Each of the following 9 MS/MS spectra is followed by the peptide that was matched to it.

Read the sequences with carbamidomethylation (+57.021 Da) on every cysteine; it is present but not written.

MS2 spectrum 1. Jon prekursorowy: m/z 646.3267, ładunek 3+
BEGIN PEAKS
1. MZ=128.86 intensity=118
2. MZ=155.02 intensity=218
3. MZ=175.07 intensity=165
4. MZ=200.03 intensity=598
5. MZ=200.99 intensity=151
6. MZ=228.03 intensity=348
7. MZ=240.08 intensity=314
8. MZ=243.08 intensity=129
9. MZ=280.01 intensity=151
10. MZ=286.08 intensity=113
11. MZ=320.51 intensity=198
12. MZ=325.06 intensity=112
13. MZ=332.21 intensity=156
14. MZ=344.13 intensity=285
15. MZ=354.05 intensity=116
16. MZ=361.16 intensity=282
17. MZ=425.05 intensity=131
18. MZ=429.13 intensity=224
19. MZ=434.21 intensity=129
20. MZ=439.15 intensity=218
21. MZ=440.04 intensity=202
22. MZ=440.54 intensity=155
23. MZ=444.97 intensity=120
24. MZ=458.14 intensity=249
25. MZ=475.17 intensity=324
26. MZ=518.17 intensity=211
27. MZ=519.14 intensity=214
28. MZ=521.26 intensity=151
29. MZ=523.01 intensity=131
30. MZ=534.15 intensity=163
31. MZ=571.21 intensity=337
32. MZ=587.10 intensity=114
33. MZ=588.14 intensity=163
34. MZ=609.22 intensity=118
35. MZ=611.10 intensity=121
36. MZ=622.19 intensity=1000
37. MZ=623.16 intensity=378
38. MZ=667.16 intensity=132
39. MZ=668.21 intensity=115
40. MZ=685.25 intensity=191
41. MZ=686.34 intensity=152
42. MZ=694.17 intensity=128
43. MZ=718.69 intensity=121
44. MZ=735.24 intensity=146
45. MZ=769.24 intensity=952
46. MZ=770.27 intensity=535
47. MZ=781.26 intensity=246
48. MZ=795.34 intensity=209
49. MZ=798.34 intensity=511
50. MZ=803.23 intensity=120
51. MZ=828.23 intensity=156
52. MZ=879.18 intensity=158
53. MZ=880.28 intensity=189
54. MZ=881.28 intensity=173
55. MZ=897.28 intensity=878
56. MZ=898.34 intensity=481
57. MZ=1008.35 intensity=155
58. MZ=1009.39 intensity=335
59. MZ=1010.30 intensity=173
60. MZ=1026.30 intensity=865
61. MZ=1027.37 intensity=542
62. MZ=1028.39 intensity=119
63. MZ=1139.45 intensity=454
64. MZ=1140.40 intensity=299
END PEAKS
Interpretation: NLSQQNLLEQFFNWR [99%]
Elemental formula: C88H129N25O25 | Calculated mass: 1935.9591 Da
Interpreted peaks: 175.07 -> y1 | 200.03 -> a2 | 228.03 -> b2 | 361.16 -> y2 | 425.05 -> b4-H2O | 458.14 -> y3-NH3 | 475.17 -> y3 | 571.21 -> b5 | 622.19 -> y4 | 623.16 -> y4 M+1 | 667.16 -> b6-H2O | 685.25 -> b6 | 769.24 -> y5 | 770.27 -> y5 M+1 | 798.34 -> b7 | 880.28 -> y6-NH3 | 897.28 -> y6 | 898.34 -> y6 M+1 | 1008.35 -> y7-H2O | 1026.30 -> y7 | 1027.37 -> y7 M+1 | 1139.45 -> y8 | 1140.40 -> y8 M+1

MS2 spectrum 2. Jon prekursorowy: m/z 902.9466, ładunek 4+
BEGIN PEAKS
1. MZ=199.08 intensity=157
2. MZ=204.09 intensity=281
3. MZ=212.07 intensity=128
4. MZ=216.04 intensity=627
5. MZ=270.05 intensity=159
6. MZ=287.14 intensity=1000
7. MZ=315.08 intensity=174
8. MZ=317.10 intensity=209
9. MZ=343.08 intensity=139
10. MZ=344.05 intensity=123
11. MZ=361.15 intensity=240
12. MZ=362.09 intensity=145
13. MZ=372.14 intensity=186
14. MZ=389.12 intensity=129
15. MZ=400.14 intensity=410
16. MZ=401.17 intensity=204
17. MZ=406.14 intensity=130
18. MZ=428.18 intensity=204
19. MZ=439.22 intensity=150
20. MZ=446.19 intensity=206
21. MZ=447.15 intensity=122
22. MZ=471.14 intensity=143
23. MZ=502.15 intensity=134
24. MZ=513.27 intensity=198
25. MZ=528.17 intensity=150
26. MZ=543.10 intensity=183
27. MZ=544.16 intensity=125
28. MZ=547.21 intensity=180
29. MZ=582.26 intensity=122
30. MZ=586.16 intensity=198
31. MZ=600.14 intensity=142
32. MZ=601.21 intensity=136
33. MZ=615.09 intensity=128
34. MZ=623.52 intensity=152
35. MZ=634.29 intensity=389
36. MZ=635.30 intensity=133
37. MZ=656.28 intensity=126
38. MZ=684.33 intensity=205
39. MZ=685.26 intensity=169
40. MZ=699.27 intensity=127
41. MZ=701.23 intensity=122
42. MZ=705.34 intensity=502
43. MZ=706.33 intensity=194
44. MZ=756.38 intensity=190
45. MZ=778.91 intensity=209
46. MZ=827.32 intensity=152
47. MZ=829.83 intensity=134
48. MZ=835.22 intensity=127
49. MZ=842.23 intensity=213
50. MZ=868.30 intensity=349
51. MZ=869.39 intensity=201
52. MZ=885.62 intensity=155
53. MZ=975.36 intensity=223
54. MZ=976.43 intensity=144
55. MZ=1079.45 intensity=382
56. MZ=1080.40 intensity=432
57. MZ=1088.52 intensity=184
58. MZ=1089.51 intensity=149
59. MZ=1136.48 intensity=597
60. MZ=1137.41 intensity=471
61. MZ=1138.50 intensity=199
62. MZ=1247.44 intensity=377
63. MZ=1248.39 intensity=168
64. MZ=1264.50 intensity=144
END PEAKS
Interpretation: SQALIDGAATAVYNKFPYTTTMQGPNYASTEIGK [99%]
Elemental formula: C160H246N40O53S | Calculated mass: 3607.7505 Da
Interpreted peaks: 204.09 -> y2 | 216.04 -> b2 | 270.05 -> b3-NH3 | 287.14 -> b3 | 317.10 -> y3 | 372.14 -> a4 | 400.14 -> b4 | 428.18 -> y4-H2O | 446.19 -> y4 | 513.27 -> b5 | 547.21 -> y5 | 634.29 -> y6 | 635.30 -> y6 M+1 | 705.34 -> y7 | 706.33 -> y7 M+1 | 756.38 -> b8 | 827.32 -> b9 | 868.30 -> y8 | 869.39 -> y8 M+1 | 1079.45 -> y10 | 1136.48 -> y11 | 1137.41 -> y11 M+1 | 1264.50 -> y12

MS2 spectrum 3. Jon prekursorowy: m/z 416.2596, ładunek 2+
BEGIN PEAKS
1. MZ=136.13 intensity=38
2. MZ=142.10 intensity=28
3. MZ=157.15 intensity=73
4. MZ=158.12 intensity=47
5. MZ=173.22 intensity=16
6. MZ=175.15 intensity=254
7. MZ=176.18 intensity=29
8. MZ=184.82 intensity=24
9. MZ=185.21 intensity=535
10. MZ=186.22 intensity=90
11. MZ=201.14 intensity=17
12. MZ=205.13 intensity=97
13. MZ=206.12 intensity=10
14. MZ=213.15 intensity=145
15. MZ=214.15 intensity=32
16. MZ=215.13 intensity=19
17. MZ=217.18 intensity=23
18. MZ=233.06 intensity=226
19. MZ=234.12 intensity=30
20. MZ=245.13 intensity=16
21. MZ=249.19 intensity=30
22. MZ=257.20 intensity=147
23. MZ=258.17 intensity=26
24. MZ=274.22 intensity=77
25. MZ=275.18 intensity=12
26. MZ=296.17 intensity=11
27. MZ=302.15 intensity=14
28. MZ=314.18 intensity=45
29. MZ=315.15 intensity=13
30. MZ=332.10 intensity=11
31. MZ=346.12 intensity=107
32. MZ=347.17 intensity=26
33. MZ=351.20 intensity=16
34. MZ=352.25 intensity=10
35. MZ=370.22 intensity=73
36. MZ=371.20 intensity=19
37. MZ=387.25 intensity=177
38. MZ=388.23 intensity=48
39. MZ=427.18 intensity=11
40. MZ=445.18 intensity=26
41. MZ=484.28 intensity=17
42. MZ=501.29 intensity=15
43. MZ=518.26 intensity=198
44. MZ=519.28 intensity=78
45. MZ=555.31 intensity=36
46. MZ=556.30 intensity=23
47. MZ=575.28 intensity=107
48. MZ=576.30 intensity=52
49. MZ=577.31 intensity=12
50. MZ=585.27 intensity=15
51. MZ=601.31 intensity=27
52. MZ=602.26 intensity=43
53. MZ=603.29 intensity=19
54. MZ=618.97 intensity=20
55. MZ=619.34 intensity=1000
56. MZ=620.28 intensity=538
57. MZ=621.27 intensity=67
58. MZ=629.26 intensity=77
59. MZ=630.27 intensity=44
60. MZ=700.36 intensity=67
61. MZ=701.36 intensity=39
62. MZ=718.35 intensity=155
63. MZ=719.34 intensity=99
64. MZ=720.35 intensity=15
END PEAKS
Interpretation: LVTMIVR [99%]
Elemental formula: C37H70N10O9S | Calculated mass: 830.5048 Da
Interpreted peaks: 157.15 -> y1-H2O | 175.15 -> y1 | 185.21 -> a2 | 213.15 -> b2 | 257.20 -> y2-NH3 | 274.22 -> y2 | 314.18 -> b3 | 370.22 -> y3-NH3 | 371.20 -> y3-NH3 M+1 | 387.25 -> y3 | 388.23 -> y3 M+1 | 445.18 -> b4 | 518.26 -> y4 | 519.28 -> y4 M+1 | 601.31 -> y5-H2O | 602.26 -> y5-NH3 | 603.29 -> y5-NH3 M+1 | 619.34 -> y5 | 620.28 -> y5 M+1 | 700.36 -> y6-H2O | 718.35 -> y6

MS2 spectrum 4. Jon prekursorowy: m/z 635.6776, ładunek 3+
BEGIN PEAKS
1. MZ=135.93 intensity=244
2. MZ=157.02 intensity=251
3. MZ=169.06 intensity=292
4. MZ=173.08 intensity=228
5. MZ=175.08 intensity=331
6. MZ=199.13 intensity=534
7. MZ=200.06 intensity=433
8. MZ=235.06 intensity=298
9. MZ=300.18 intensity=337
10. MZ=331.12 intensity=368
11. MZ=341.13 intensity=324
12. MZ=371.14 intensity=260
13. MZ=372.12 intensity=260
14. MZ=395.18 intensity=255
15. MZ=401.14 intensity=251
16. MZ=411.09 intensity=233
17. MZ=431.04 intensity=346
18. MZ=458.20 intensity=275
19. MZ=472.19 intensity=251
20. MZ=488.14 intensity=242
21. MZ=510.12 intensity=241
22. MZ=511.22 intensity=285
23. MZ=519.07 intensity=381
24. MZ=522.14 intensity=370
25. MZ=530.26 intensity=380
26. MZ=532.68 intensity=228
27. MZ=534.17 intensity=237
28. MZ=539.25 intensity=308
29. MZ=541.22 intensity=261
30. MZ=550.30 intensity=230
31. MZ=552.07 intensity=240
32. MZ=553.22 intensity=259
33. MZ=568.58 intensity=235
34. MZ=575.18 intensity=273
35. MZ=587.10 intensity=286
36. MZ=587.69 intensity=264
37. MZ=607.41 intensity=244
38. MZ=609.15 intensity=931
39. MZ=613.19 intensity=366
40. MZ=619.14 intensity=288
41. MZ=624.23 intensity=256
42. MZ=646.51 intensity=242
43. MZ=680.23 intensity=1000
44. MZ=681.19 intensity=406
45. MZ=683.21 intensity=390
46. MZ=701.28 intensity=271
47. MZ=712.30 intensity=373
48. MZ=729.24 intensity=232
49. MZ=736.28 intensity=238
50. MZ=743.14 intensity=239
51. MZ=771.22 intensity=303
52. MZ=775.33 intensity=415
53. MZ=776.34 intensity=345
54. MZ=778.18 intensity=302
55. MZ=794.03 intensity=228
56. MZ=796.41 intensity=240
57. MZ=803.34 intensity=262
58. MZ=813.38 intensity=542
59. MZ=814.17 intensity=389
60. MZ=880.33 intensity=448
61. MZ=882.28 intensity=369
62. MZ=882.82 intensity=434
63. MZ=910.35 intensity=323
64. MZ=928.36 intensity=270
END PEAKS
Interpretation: LLEESQILVSLASSSNSK [90%]
Elemental formula: C81H141N21O31 | Calculated mass: 1904.0102 Da
Interpreted peaks: 199.13 -> a2 | 522.14 -> y5 | 609.15 -> y6 | 613.19 -> b11 2+ | 680.23 -> y7 | 681.19 -> y7 M+1 | 683.21 -> b6-NH3 or b13-H2O 2+ | 736.28 -> b14 2+ | 775.33 -> y15 2+ | 813.38 -> b7 | 880.33 -> y9

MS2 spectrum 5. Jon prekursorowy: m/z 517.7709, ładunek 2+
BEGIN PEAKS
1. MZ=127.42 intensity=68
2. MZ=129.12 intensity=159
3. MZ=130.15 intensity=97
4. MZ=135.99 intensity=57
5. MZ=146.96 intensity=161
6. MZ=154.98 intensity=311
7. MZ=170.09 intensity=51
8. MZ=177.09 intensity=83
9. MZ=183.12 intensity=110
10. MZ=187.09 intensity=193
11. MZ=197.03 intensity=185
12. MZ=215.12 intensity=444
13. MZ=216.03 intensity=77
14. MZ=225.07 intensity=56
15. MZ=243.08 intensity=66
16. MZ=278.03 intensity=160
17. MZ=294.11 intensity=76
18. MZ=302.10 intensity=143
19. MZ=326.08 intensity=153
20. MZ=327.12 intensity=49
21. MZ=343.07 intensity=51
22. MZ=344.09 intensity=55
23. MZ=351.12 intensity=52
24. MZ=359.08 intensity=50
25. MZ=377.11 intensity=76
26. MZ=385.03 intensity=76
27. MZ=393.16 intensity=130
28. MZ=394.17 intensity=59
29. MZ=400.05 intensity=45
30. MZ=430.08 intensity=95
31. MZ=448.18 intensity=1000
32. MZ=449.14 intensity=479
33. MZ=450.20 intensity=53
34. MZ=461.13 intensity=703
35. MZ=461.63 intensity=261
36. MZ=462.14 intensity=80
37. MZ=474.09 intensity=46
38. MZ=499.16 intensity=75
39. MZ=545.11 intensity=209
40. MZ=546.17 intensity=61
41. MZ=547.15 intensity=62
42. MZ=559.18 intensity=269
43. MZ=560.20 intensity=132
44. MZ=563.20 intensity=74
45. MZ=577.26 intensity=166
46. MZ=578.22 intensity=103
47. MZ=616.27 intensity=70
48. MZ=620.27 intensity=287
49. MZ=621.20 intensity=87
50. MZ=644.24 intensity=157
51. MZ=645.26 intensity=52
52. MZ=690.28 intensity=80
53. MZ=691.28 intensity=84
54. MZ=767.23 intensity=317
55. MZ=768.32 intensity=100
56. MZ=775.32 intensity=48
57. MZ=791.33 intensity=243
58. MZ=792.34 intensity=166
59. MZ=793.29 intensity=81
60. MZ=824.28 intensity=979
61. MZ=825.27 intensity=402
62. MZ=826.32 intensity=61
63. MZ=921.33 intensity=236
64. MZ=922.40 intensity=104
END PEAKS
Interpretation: IPGFGGEVMK [99%]
Elemental formula: C47H75N11O13S | Calculated mass: 1033.5267 Da
Interpreted peaks: 146.96 -> y1 | 183.12 -> a2 | 278.03 -> y2 | 359.08 -> y3-H2O | 377.11 -> y3 | 461.13 -> y9 2+ | 563.20 -> y5 | 620.27 -> y6 | 621.20 -> y6 M+1 | 767.23 -> y7 | 768.32 -> y7 M+1 | 824.28 -> y8 | 825.27 -> y8 M+1 | 921.33 -> y9 | 922.40 -> y9 M+1

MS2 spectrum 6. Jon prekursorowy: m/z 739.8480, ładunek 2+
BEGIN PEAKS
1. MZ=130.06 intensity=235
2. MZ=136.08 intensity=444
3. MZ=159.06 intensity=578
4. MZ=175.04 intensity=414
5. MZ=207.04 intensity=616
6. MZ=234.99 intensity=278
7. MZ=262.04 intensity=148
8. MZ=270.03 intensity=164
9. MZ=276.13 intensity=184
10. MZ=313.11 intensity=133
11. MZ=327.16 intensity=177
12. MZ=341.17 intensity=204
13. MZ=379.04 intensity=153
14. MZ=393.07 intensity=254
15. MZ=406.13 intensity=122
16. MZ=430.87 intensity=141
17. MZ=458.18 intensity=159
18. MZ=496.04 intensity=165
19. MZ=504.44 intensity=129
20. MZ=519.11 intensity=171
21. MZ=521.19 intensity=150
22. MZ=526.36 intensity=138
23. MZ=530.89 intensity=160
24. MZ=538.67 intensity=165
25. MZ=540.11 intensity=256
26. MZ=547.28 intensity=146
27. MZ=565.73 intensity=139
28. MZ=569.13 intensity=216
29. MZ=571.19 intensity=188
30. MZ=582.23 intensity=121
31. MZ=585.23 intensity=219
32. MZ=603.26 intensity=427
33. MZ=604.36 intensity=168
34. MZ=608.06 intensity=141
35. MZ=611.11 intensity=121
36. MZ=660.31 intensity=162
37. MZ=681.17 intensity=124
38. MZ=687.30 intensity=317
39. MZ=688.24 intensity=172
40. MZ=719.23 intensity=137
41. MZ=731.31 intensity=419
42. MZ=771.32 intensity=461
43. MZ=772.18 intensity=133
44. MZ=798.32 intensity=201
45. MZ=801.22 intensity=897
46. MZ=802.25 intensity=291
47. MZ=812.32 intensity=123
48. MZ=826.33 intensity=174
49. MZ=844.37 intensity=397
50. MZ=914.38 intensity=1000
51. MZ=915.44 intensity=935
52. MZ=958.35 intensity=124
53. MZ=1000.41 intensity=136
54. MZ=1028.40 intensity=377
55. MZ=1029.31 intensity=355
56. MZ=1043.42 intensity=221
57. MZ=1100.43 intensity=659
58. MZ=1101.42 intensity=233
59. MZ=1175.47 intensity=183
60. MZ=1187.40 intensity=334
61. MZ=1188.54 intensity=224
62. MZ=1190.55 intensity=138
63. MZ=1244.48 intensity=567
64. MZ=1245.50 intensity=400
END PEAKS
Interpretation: AYGSWLNFFSMR [99%]
Elemental formula: C70H95N17O17S | Calculated mass: 1477.6813 Da
Interpreted peaks: 136.08 -> Y immonium | 159.06 -> W immonium | 175.04 -> y1 | 207.04 -> a2 | 234.99 -> b2 | 379.04 -> b4 | 393.07 -> y3 | 540.11 -> y4 | 660.31 -> b6-H2O | 687.30 -> y5 | 688.24 -> y5 M+1 | 801.22 -> y6 | 802.25 -> y6 M+1 | 914.38 -> y7 | 1100.43 -> y8 | 1101.42 -> y8 M+1 | 1187.40 -> y9 | 1188.54 -> y9 M+1 | 1244.48 -> y10 | 1245.50 -> y10 M+1

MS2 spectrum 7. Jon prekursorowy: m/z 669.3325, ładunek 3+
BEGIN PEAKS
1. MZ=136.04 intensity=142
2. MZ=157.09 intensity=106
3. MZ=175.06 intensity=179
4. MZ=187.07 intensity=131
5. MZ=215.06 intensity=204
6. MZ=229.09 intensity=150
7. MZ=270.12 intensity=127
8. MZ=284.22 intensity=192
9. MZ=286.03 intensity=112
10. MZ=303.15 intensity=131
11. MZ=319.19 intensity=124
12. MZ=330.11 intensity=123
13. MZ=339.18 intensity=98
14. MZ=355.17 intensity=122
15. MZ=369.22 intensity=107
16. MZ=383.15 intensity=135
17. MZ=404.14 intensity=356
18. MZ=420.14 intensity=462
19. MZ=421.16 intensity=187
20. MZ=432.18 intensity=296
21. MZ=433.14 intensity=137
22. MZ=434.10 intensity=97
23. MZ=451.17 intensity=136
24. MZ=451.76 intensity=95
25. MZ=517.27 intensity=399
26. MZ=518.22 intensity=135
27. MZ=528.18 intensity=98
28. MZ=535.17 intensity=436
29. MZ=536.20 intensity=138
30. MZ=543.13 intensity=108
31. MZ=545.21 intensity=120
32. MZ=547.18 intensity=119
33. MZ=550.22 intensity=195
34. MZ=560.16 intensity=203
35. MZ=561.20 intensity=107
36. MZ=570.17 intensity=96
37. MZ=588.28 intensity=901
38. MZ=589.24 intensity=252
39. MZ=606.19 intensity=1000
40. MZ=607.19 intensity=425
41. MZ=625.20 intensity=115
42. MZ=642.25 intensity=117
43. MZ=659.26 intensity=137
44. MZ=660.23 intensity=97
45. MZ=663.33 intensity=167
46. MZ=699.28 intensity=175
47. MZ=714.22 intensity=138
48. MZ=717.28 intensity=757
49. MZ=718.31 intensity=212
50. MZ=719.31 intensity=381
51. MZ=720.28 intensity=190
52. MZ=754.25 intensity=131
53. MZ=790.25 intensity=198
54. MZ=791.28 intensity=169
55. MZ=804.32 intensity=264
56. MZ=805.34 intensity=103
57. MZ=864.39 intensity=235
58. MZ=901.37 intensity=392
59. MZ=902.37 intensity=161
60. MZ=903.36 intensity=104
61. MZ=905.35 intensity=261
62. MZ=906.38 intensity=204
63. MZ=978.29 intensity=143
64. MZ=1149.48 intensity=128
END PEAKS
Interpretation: FLNNAVEVDVDAIADSTGR [99%]
Elemental formula: C85H136N24O32 | Calculated mass: 2004.9752 Da
Interpreted peaks: 175.06 -> y1 | 215.06 -> y2-NH3 | 420.14 -> y4 | 535.17 -> y5 | 536.20 -> y5 M+1 | 560.16 -> b5 or y11 2+ | 606.19 -> y6 | 607.19 -> y6 M+1 | 642.25 -> b6-NH3 | 659.26 -> b6 | 663.33 -> parent-H2O 3+ | 719.31 -> y7 | 720.28 -> y7 M+1 | 790.25 -> y8 | 905.35 -> y9

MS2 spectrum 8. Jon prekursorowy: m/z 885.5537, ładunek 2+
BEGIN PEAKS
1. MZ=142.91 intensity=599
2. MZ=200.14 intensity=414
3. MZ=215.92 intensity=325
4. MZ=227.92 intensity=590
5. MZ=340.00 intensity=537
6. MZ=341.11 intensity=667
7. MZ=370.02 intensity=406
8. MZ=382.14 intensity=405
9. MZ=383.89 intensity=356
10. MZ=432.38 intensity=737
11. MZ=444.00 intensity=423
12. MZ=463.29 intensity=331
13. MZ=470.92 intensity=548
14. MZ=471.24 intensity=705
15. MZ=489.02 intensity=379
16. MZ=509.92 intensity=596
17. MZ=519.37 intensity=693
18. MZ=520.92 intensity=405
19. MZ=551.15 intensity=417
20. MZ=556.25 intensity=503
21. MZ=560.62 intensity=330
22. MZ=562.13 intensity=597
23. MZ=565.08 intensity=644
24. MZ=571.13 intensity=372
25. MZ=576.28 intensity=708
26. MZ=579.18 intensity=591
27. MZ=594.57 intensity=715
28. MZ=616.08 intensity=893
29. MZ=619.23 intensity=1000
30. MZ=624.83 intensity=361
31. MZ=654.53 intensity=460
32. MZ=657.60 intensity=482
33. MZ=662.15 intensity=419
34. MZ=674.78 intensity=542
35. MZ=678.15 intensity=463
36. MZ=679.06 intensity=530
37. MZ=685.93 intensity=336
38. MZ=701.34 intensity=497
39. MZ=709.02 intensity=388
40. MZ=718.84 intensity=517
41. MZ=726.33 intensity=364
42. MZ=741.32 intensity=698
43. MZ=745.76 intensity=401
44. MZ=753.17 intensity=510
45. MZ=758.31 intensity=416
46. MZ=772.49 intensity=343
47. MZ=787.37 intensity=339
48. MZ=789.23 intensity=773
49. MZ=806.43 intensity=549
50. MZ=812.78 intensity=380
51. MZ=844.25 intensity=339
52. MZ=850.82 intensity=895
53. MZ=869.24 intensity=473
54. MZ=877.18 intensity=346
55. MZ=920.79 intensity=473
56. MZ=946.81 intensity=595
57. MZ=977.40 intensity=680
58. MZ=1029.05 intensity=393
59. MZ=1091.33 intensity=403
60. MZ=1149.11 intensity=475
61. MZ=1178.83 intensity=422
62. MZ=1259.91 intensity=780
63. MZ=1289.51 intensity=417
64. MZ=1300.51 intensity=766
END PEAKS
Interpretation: NLILPELVHLVLQLR [90%]
Elemental formula: C83H144N22O20 | Calculated mass: 1769.0927 Da
Interpreted peaks: 227.92 -> b2 | 341.11 -> b3 | 551.15 -> b5 | 741.32 -> y6 | 977.40 -> y8

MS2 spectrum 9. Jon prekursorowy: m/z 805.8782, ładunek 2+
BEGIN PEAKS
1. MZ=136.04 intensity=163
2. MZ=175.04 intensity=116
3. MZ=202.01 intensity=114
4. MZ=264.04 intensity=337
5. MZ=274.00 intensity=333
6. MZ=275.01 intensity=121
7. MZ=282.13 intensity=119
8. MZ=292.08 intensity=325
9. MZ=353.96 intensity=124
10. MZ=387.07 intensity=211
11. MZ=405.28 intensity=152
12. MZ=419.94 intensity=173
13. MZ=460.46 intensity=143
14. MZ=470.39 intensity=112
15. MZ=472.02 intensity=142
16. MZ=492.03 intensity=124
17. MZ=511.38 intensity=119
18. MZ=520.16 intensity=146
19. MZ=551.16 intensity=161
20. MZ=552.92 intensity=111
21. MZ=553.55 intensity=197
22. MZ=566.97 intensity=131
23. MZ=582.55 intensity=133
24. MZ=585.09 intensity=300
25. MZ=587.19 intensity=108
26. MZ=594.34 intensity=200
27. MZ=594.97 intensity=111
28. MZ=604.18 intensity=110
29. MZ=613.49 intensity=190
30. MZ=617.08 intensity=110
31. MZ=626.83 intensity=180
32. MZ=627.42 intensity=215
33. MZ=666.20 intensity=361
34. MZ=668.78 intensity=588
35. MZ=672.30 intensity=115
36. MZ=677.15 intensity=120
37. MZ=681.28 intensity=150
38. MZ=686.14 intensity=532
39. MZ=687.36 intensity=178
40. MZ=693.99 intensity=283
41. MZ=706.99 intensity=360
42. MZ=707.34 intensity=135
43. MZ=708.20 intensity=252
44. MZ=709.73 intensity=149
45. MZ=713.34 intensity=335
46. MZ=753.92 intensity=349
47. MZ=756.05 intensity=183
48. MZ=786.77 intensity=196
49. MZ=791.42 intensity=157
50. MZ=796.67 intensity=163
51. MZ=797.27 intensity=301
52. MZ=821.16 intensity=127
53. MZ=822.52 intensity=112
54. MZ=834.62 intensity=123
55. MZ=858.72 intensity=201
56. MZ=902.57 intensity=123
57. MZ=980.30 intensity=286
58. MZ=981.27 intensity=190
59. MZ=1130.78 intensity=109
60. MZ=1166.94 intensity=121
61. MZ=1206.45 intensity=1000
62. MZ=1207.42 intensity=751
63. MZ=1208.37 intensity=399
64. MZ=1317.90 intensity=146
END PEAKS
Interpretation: QYIPECISQTTDR [99%]
Elemental formula: C67H107N19O25S | Calculated mass: 1609.7406 Da
Interpreted peaks: 136.04 -> Y immonium | 175.04 -> y1 | 264.04 -> a2 | 274.00 -> b2-H2O | 292.08 -> b2 | 387.07 -> b3-H2O | 405.28 -> b3 | 492.03 -> y4 | 706.99 -> y6 | 791.42 -> b6 | 796.67 -> parent-H2O 2+ | 980.30 -> y8 | 981.27 -> y8 M+1 | 1206.45 -> y10 | 1207.42 -> y10 M+1

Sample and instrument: Sample origin: Trichodesmium erythraeum IMS101. Recorded for this sample: strain: IMS101. The proteins had been digested by trypsin. The experiment used Orbitrap Fusion as its mass spectrometer. Fragment tolerance: 0.5 m/z.